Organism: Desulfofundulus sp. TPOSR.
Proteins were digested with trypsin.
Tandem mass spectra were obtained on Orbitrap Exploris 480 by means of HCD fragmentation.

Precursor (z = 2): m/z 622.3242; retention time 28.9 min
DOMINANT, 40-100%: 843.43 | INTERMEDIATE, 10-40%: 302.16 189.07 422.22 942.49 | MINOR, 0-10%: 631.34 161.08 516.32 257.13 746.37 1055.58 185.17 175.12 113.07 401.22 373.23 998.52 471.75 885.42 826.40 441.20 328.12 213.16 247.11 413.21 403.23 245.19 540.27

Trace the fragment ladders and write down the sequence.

The precursor's neutral mass is 1242.634 Da, given m/z 622.3242 and charge 2+.

The y ions, taken from the C-terminus, build up from water plus a proton (19.018):
y1 175.12: +156.10 = R
y3 403.23: +228.11 = a gap (could be D + L/I, or E + V, or M + P, in either order)
y4 516.32: +113.09 = L/I
y5 631.34: +115.02 = D
y6 746.37: +115.03 = D
y7 843.43: +97.06 = P
y8 942.49: +99.06 = V
y9 1055.58: +113.09 = L/I
Beyond the last y ion, up to the whole peptide (MH+): 188.06 = a gap (could be G + M, or S + T, in either order)

b ions, from the N-terminus, starting at a proton (1.007):
b2 189.07: +188.06 = a gap (could be G + M, or S + T, in either order)
b3 302.16: +113.09 = L/I
b4 401.22: +99.06 = V

Partial sequence: (188.06 Da)LVPDDL(228.11 Da)R. L = Leu or Ile.

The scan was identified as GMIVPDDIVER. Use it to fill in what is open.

The gap of 188.06 is GM, calculated 188.062.
The gap of 228.11 is VE, calculated 228.111.
Total: 1242.628 Da calculated, 1242.634 Da from the precursor.

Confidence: very high, 99%
Ion assignments: 843.43 (y7) | 302.16 (b3) | 189.07 (b2) | 422.22 (y7^2+) | 942.49 (y8) | 631.34 (y5) | 161.08 (a2) | 516.32 (y4) | 746.37 (y6) | 1055.58 (y9) | 185.17 (internal-IV-CO) | 175.12 (y1) | 401.22 (b4) | 373.23 (a4) | 471.75 (y8^2+) | 826.40 (y7-NH3) | 441.20 (internal-PDDI) | 328.12 (internal-PDD) | 213.16 (internal-IV) | 413.21 (y7-H2O^2+) | 403.23 (y3) | 540.27 (internal-PDDIV)